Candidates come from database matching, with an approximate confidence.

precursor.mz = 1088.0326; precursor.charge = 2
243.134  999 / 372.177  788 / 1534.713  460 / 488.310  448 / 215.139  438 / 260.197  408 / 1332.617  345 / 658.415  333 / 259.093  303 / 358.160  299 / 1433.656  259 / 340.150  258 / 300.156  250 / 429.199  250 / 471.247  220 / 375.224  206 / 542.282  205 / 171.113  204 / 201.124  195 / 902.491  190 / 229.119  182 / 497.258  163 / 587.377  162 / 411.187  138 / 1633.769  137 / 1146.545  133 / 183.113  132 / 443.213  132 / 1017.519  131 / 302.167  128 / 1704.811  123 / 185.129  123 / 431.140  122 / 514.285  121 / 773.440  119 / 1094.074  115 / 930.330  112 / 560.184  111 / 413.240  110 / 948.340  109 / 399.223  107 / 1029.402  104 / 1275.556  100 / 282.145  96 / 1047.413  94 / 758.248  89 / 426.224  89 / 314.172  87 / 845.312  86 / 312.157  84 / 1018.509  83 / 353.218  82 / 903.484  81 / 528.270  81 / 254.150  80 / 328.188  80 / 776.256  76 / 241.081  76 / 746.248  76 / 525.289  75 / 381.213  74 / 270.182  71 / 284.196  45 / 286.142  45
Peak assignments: 260.20 y(2) +LK, 375.22 y(3) +D, 488.31 y(4) +L, 587.38 y(5) +V, 658.42 y(6) +A, 773.44 y(7) +D, 902.49 y(8) +E, 1017.52 y(9) +D, 1146.55 y(10) +E, 1332.62 y(12) +GE, 1433.66 y(13) +T, 1534.71 y(14) +T, 1633.77 y(15) +V, 1704.81 y(16) +A, 243.13 b(2) +LE, 372.18 b(3) +E, 471.25 b(4) +V, 542.28 b(5) +A, 215.14 a(2), 514.29 a(5), 171.11 internal VA, 183.11 internal VT-H2O, 201.12 internal VT, 229.12 internal EV, 241.08 internal EE-H2O, 259.09 internal EE, 270.18 internal VAV, 282.15 internal EVA-H2O, 284.20 internal AVL, 286.14 internal DAV, 300.16 internal EVA, 328.19 internal VLD, 340.15 internal EEV-H2O, 358.16 internal EEV, 399.22 internal EVAV, 429.20 internal EEVA, 431.14 internal GEED
Ranked matches:
1. LEEVAVTTGEEDEDAVLDLK: 99%
Modified residues: none
Precursor error: +1.3 ppm
Backbone bonds with an ion: 16 of 19
Observed mass: 2174.051 Da
Stretches of unproven order: L1-E2, G9-E10, L19-K20

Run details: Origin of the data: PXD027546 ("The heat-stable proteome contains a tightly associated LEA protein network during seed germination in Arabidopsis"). Sample organism: Arabidopsis thaliana. The peptides come from proteins digested with trypsin. These are HCD spectra acquired on Q Exactive HF.